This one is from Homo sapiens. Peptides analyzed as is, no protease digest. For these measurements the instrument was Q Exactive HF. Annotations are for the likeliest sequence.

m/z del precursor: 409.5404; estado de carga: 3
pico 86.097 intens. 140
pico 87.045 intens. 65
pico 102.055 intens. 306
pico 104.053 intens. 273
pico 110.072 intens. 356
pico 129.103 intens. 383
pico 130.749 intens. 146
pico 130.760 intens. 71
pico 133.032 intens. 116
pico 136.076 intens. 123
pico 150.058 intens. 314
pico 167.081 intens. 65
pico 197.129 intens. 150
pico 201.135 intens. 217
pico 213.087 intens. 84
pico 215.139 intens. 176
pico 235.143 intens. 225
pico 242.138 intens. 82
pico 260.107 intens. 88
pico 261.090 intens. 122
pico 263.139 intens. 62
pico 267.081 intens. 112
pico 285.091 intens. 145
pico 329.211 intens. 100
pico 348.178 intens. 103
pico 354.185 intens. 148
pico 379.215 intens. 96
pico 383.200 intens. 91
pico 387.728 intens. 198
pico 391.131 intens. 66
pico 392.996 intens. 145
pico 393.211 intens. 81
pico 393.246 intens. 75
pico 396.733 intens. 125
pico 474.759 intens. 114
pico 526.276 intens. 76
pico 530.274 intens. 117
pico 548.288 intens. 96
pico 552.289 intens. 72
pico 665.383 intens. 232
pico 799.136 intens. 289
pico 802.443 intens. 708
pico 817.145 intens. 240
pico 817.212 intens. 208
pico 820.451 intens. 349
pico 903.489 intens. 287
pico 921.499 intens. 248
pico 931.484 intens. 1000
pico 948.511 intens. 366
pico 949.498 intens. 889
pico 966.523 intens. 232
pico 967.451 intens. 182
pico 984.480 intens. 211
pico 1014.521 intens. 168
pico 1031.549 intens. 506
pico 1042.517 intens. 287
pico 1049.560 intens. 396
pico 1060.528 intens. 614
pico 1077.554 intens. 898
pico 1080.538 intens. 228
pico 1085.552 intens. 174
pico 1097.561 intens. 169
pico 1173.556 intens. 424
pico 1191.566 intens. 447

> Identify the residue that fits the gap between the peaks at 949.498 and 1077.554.
A residue mass of 128.059, that of glutamine (Q), matches the observed gap of 128.056.

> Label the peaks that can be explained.
150.06: y1 +M; 984.48: y7; 1097.56: y8 +L; 820.45: b6; 949.50: b7 +E; 1077.55: b8 +Q; 260.11: y2-H2O; 261.09: y2-NH3; 967.45: y7-NH3; 1080.54: y8-NH3; 665.38: b5-H2O; 802.44: b6-H2O; 931.48: b7-H2O; 1060.53: b8-NH3; 530.27: b8-H2O++; 102.06: a1; 215.14: a2; 921.50: a7; 1049.56: a8; 86.10: immonium L/I; 104.05: immonium M; 110.07: immonium H

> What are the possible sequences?
ELQRRHEQM [very high, 99%]

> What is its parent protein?
Septin-7 (SEPTIN7, Q16181), residues 378 to 386.